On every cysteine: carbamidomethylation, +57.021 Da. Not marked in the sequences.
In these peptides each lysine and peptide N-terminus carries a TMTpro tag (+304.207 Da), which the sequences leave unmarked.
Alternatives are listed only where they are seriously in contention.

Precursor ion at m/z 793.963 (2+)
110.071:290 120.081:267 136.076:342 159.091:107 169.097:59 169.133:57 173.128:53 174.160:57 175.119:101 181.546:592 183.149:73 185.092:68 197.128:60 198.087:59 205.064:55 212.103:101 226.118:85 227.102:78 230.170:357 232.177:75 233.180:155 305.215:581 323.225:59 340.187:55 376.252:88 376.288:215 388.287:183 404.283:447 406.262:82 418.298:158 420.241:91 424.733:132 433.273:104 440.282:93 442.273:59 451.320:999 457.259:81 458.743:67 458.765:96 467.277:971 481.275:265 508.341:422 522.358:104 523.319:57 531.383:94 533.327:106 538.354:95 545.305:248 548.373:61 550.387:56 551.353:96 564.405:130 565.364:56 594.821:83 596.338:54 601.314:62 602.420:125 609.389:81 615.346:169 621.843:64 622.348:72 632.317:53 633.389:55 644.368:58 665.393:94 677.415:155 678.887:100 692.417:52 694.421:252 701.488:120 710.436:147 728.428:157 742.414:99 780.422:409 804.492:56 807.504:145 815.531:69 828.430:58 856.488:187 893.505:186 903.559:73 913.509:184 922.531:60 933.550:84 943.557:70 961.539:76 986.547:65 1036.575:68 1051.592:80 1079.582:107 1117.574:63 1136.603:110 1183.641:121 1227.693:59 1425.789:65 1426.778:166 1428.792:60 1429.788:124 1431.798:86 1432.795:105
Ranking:
1. VFNDLWGK | very strong, 99%
Formula: C63[13C]14H117N13[15N]4O18
Matched intensity: 33%
Bonds covered: 7 of 7
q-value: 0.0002
Source protein: Nitric oxide synthase 1 (Nos1, Q9Z0J4)
Protein positions: 256-263
Precursor neutral mass: 1585.911 Da
Stretches of unproven order: none
Fragment assignments: 120.081 (imm. F); 159.091 (imm. W); 305.215 (tag ion); 376.288 (a1); 404.283 (b1); 451.320 (y1); 508.341 (y2); 551.353 (b2); 665.393 (b3); 694.421 (y3); 780.422 (b4); 807.504 (y4); 893.505 (b5); 922.531 (y5); 1036.575 (y6); 1051.592 (a6); 1079.582 (b6); 1136.603 (b7); 1183.641 (y7)

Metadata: Species: Mus musculus. Experimental condition: material: cerebellum; tmt mix: wild type and Fmr1 knockout. Proteins were digested with trypsin. The measurements used Orbitrap Eclipse as the mass spectrometer and HCD for fragmentation.